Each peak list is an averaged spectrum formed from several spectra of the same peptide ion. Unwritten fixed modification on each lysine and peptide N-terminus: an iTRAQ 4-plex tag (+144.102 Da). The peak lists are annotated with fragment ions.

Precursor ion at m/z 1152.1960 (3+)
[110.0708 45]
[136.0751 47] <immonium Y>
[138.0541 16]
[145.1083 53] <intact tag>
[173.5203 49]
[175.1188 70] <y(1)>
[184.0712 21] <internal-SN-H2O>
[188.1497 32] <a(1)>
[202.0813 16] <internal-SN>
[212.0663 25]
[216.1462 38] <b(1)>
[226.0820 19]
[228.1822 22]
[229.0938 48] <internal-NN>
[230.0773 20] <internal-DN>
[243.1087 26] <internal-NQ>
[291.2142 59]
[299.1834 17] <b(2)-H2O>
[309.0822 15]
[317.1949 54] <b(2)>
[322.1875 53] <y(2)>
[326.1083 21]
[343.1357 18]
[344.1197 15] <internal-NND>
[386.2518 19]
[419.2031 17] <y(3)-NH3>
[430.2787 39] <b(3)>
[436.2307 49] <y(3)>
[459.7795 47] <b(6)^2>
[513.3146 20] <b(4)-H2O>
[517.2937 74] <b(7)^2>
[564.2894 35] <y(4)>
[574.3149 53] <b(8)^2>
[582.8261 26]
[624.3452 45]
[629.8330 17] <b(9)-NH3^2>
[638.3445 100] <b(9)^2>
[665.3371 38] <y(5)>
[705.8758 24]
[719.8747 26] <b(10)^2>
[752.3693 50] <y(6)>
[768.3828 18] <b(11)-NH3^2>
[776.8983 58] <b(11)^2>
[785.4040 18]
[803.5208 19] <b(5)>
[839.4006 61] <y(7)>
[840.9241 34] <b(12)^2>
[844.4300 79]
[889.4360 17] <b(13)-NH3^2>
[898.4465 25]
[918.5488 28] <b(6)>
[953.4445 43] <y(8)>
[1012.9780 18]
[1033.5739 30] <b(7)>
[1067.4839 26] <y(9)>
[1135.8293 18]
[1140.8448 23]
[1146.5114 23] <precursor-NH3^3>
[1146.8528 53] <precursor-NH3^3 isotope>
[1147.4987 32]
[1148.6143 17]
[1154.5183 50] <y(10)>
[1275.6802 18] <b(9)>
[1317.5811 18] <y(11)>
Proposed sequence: ATITKDDNQYNQNNDNYSNNSSTQNFR
Estimated confidence: very strong, 99%
Next best: none found
Calculated monoisotopic mass: 3453.5661 Da | Explained intensity: 71% | Bond coverage: 22 of 26 | Order not shown by the fragments: T4-K5, N13-N16

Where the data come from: Source species: Plasmodium falciparum. Fragmentation by HCD.